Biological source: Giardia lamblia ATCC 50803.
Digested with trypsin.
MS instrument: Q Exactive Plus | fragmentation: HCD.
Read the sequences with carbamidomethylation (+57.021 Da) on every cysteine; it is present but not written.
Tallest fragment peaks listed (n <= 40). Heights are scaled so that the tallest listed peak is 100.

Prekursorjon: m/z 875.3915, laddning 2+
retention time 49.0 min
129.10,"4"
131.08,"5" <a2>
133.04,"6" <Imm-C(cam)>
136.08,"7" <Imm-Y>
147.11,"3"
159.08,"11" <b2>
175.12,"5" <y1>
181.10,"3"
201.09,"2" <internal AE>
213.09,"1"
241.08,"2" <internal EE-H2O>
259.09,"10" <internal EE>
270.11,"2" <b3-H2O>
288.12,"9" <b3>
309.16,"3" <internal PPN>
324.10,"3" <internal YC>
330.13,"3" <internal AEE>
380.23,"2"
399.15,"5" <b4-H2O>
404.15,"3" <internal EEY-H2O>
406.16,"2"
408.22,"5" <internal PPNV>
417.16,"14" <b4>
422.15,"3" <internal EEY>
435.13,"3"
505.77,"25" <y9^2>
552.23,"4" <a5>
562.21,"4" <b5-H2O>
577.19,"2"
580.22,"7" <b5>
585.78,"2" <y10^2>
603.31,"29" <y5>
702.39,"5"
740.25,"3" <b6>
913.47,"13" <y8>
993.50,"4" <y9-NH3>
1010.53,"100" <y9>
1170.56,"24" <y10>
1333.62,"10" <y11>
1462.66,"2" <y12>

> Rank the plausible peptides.
SAEEYCPPNVPTTER (very high)

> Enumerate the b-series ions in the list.
b2, b3, b4, b5 and b6.

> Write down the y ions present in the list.
y1, y5, y8, y9, y10, y11 and y12.

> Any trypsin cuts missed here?
None.

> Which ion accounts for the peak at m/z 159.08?
m/z 159.08 represents b2, namely the first 2 residues (SA), charge 1+.